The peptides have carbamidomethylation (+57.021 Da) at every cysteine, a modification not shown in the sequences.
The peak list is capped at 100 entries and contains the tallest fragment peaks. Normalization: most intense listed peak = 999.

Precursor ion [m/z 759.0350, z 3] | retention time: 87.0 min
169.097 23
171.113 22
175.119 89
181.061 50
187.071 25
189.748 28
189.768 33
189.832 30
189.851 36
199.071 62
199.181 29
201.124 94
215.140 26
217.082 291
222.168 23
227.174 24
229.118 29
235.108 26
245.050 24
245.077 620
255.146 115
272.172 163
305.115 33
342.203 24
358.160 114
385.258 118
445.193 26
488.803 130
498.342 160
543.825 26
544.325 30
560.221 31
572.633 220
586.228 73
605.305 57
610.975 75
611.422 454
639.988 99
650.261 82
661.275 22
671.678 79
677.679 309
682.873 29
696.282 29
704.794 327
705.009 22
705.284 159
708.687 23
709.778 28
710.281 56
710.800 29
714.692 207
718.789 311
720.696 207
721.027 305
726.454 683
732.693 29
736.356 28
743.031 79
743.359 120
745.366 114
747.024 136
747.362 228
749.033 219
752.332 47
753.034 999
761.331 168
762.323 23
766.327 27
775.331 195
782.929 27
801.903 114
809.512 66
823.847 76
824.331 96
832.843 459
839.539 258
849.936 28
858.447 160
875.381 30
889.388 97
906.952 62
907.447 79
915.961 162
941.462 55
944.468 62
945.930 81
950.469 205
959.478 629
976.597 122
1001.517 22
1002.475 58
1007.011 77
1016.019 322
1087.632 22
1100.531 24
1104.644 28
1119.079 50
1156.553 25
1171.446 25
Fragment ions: 175.119 y1 +R, 272.172 y2 +P, 385.258 y3 +I, 498.342 y4 +I, 611.422 y5 +L, 726.454 y6 +D, 839.539 y7 +I, 976.597 y8 +H, 488.803 y8^2, 1104.644 y9 +Q, 745.366 y12^2 +SME[Cation:Ca], 801.903 y13^2 +L, 858.447 y14^2 +L, 915.961 y15^2 +D, 959.478 y16^2 +S, 639.988 y16^3, 1016.019 y17^2 +I, 677.679 y17^3, 720.696 y18^3 +E, 245.077 b2 +DE, 358.160 b3 +I, 445.193 b4 +S, 560.221 b5 +D, 1171.446 b10, 718.789 b12^2 +QH, 775.331 b13^2 +I, 832.843 b14^2 +D, 889.388 b15^2 +L, 945.930 b16^2 +I, 1002.475 b17^2 +I, 255.146 y2-NH3, 1087.632 y9-NH3, 543.825 y9-H2O^2, 544.325 y9-NH3^2, 736.356 y12-H2O^2, 849.936 y14-NH3^2, 906.952 y15-H2O^2, 907.447 y15-NH3^2, 950.469 y16-H2O^2, 1007.011 y17-H2O^2, 709.778 b12-H2O^2, 710.281 b12-NH3^2, 766.327 b13-H2O^2, 823.847 b14-H2O^2, 824.331 b14-NH3^2, 217.082 a2, 753.034 p-H2O^3, 199.181 int(LL-CO), 201.124 int(IS), 227.174 int(LL), 229.118 int(DL), 342.203 int(DLL), 721.027 y18^3 isotope
Likeliest peptide: DEISDLLSMEQHIDLIIPR with a calcium ion in place of two protons (+37.947 Da); the site is not settled
Assignment confidence: fairly confident, 90%
Organism: Psylliodes chrysocephalus

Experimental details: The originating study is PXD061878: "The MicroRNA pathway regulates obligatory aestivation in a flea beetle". This sample is of Psylliodes chrysocephalus origin. Enzyme: trypsin. Spectra were recorded on Q Exactive using HCD fragmentation.